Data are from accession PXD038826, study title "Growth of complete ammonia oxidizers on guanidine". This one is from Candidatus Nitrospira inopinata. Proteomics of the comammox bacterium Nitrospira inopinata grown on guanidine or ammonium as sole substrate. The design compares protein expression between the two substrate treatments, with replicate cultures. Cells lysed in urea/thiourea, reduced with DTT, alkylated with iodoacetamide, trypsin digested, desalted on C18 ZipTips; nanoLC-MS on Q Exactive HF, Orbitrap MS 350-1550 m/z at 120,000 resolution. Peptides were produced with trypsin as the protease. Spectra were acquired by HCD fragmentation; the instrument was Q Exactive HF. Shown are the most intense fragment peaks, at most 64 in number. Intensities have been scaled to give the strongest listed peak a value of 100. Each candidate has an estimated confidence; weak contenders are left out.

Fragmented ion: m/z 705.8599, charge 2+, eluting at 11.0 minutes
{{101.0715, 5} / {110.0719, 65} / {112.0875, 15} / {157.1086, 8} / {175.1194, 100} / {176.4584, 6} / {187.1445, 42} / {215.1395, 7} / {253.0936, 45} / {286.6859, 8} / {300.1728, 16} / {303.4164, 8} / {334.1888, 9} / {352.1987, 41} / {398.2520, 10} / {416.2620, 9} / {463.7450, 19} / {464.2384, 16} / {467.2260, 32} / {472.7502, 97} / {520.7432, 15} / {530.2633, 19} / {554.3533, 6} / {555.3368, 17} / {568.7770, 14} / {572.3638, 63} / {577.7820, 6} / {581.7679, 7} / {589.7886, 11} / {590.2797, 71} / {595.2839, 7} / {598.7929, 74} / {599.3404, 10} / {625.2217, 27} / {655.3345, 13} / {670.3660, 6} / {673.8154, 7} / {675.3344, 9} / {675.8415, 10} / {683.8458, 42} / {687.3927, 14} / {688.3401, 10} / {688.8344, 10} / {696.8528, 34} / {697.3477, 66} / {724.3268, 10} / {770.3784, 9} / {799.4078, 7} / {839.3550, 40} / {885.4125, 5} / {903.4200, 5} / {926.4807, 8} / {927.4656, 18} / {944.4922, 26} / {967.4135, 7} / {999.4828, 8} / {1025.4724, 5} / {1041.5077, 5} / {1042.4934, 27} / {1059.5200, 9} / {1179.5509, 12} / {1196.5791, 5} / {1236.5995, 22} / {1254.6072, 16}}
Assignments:
* 175.1194 = y1
* 572.3638 = y4
* 687.3927 = y5
* 944.4922 = y7
* 472.7502 = y7^2+
* 1059.5200 = y8
* 530.2633 = y8^2+
* 1196.5791 = y9
* 598.7929 = y9^2+
* 655.3345 = y10^2+
* 215.1395 = b2
* 352.1987 = b3
* 467.2260 = b4
* 595.2839 = b5
* 724.3268 = b6
* 839.3550 = b7
* 967.4135 = b8
* 1236.5995 = b10
* 157.1086 = y1-H2O
* 554.3533 = y4-H2O
* 555.3368 = y4-NH3
* 670.3660 = y5-NH3
* 799.4078 = y6-NH3
* 926.4807 = y7-H2O
* 927.4656 = y7-NH3
* 463.7450 = y7-H2O^2+
* 464.2384 = y7-NH3^2+
* 1041.5077 = y8-H2O
* 1042.4934 = y8-NH3
* 1179.5509 = y9-NH3
* 589.7886 = y9-H2O^2+
* 590.2797 = y9-NH3^2+
* 334.1888 = b3-H2O
* 187.1445 = a2
* 696.8528 = precursor-H2O^2+
* 697.3477 = precursor-NH3^2+
* 253.0936 = HD internal
* 398.2520 = QLR internal
* 101.0715 = Imm-Q
* 110.0719 = Imm-H
* 112.0875 = Imm-R-NH3
Best hit: TIHDQEDQLRR
How sure: very high
Mods: none; Monoisotopic mass: 1409.7011 Da; Bonds covered: 9 of 10